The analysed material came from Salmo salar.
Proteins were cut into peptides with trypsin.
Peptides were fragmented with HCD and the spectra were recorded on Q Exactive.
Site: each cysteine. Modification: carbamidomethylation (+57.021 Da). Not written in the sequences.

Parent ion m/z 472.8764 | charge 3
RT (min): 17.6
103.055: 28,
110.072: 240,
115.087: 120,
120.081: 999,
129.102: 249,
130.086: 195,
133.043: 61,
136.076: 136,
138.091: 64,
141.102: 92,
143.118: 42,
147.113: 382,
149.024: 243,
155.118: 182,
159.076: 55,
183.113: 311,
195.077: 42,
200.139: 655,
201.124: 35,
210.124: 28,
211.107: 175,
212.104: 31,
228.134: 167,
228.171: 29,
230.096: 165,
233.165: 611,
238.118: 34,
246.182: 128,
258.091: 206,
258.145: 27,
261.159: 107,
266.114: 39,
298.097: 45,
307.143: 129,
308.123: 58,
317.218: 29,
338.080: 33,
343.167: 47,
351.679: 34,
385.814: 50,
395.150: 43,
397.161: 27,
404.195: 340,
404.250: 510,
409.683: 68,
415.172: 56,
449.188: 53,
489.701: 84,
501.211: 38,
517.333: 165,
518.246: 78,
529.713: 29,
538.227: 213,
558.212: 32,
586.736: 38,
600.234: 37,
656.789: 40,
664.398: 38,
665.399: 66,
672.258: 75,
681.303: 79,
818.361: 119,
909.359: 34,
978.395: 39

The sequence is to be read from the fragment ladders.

Neutral mass 1415.607 Da (precursor m/z 472.8764, 3+).

y series (read from the C-terminus; start 19.018, water plus a proton):
y1 147.113: +128.095 = K
y2 307.143: +160.030 = C(+57.02)
y3 404.195: +97.052 = P
y4 518.246: +114.051 = N
y5 681.303: +163.057 = Y
y6 818.361: +137.058 = H
y7 978.395: +160.034 = C(+57.02)
Difference between MH+ and the last y ion: 438.22 = an unread stretch

Reading, N- to C-terminus: <438.22>CHYNPCK (unresolved stretches are given as masses).

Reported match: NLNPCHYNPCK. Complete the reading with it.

NLNP accounts for the 438.22 gap (calc. 438.223).
Whole peptide: calculated 1415.607 Da, measured 1415.607.

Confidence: 99%
Ion assignments: y(1)+ 147.113 | y(2)+ 307.143 | y(3)+ 404.195 | y(4)+ 518.246 | y(5)+ 681.303 | y(6)+ 818.361 | y(6)++ 409.683 | y(7)+ 978.395 | y(7)++ 489.701 | y(8)++ 538.227 | b(2)+ 228.134 | y(1)-H2O+ 129.102 | y(1)-NH3+ 130.086 | y(4)-NH3+ 501.211 | y(8)-NH3++ 529.713 | y(9)-NH3++ 586.736 | b(2)-H2O+ 210.124 | b(2)-NH3+ 211.107 | a(2)+ 200.139 | PCH internal 395.150 | HYN internal 415.172 | PCHY internal 558.212 | PCHYN internal 672.258 | H immonium 110.072 | C(cam) immonium 133.043 | Y immonium 136.076